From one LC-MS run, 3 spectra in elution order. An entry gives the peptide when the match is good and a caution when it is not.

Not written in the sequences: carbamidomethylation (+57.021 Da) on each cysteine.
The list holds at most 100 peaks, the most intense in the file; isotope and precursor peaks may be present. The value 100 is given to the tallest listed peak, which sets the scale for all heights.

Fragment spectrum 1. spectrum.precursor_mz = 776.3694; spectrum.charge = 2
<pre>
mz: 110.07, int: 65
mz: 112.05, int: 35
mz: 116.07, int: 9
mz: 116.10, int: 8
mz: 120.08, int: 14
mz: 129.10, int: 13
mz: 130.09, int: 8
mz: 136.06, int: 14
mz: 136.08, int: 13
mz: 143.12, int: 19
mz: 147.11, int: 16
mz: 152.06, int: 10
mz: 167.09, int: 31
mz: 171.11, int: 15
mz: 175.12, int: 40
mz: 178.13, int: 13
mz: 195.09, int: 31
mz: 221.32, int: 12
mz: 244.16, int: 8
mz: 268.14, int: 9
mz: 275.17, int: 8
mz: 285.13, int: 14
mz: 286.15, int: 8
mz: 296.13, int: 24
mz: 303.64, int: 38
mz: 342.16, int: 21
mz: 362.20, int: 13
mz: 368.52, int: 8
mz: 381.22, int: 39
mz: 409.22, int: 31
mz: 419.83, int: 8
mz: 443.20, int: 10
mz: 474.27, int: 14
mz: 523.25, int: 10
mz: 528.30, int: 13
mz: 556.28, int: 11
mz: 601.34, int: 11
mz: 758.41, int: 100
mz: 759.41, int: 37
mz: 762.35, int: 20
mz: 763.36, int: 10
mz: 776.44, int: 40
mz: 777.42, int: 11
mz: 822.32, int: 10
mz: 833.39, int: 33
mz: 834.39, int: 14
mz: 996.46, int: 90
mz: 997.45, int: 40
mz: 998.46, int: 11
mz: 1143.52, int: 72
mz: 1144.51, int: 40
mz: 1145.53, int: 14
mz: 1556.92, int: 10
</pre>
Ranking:
* ITGHFYACQVAQ[+0.9840]R, 0.85
* ITGHFYACQ[+0.9840]VAQR, 0.10
The doubt is over which residue is modified.
Modifications: deamidation on Q12; Theoretical neutral mass: 1550.7300 Da; Mass error: -3.7 ppm; Observed mass: 1550.724 Da; Order not shown by the fragments: I1-H4, C8-Q9, V10-Q12
Fragment matches, taking the likeliest candidate: 110.07 imm H; 120.08 imm F; 136.08 imm Y; 143.12 internal VA-CO; 167.09 internal GH-CO; 171.11 internal VA; 175.12 y1; 195.09 internal GH; 244.16 a3; 285.13 internal HF; 286.15 y2-H2O; 296.13 internal TGH; 342.16 internal GHF; 381.22 a4; 409.22 b4; 443.20 internal TGHF; 474.27 y4; 556.28 b5; 762.35 y6; 763.36 y6 iso1; 833.39 y7; 834.39 y7 iso1; 996.46 y8; 997.45 y8 iso1; 998.46 y8 iso2; 1143.52 y9

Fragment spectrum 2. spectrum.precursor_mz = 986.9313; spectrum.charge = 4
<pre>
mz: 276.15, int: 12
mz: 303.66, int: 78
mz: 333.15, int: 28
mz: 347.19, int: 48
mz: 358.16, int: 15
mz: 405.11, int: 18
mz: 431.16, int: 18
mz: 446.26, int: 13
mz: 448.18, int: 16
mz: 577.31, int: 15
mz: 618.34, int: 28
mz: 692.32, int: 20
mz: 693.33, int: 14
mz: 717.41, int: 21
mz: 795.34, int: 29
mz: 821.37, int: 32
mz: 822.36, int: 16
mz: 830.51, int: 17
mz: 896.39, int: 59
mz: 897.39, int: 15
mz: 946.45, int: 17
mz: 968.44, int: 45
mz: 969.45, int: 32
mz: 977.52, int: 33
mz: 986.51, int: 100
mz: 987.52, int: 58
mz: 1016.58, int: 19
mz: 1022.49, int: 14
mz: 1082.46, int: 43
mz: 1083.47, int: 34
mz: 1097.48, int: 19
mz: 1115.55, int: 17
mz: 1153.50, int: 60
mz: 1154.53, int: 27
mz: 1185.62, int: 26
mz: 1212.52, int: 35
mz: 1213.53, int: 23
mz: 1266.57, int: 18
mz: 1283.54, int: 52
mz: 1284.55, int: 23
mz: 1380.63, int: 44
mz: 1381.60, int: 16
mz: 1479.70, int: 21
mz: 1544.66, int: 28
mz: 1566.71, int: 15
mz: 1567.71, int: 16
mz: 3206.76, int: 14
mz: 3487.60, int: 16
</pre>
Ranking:
* LPLPDDREDGELEEGELEDDGAEETQDTSGGPERSR with an M+2 precursor, 0.60
Observed mass: 3943.696 Da (M+2 peak)
Fragment matches: 896.39 y17^2; 946.45 y9; 1153.50 b21-H2O^2; 1479.70 b13

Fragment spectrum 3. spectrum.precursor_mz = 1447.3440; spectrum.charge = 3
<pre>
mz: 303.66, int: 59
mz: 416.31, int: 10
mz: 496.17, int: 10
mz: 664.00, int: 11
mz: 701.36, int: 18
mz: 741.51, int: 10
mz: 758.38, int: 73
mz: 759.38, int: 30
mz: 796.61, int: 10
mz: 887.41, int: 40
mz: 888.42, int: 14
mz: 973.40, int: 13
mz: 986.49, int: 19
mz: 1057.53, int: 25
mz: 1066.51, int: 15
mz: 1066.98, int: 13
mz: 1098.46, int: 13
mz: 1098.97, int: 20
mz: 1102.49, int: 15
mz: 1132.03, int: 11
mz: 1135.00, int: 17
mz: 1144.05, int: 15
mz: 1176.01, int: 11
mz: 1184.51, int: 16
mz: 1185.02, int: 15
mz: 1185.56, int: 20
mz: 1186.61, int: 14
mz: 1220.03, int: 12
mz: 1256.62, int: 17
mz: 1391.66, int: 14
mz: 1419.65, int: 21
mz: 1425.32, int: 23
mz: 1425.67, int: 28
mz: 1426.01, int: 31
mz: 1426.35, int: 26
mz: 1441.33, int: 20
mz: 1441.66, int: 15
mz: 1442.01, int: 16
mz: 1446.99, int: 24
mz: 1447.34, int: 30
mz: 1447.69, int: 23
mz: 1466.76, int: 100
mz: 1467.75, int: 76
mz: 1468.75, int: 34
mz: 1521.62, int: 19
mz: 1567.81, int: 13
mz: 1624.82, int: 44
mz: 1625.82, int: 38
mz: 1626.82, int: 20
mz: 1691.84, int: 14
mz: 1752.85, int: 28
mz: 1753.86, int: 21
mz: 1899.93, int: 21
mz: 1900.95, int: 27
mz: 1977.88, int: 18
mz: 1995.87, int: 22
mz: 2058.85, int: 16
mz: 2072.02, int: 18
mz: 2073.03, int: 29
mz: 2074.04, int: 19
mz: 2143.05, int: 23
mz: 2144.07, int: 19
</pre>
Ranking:
* EMQENDASM[+15.9949]RDVVFNYLHATAFQGTPLAQAVEGPSENVR with an M+2 precursor, 0.45
* EM[+15.9949]QENDASMRDVVFNYLHATAFQGTPLAQAVEGPSENVR with an M+2 precursor, 0.45
The doubt is over which residue is modified.
Observed mass: 4339.010 Da (M+2 peak)
Fragment matches, taking the likeliest candidate: 701.36 y6; 758.38 y7; 759.38 y7 iso1; 887.41 y8; 888.42 y8 iso1; 973.40 b16^2; 986.49 y9; 1057.53 y10; 1098.46 b18^2; 1132.03 y22-NH3^2; 1176.01 b20-NH3^2; 1184.51 b20^2; 1185.02 b20^2 iso1; 1185.56 y11; 1220.03 b21^2; 1256.62 y12; 1466.76 y14; 1467.75 y14 iso1; 1468.75 y14 iso2; 1521.62 b13; 1567.81 y15; 1624.82 y16; 1625.82 y16 iso1; 1626.82 y16 iso2; 1752.85 y17; 1753.86 y17 iso1; 1899.93 y18; 1900.95 y18 iso1; 2058.85 b17; 2072.02 y20; 2073.03 y20 iso1; 2074.04 y20 iso2; 2143.05 y21

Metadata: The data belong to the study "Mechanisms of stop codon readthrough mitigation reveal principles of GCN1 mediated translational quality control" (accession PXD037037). The study's record names Caenorhabditis elegans and Homo sapiens. The protein sample was treated with trypsin for digestion. Run on Q Exactive HF, fragmented with HCD.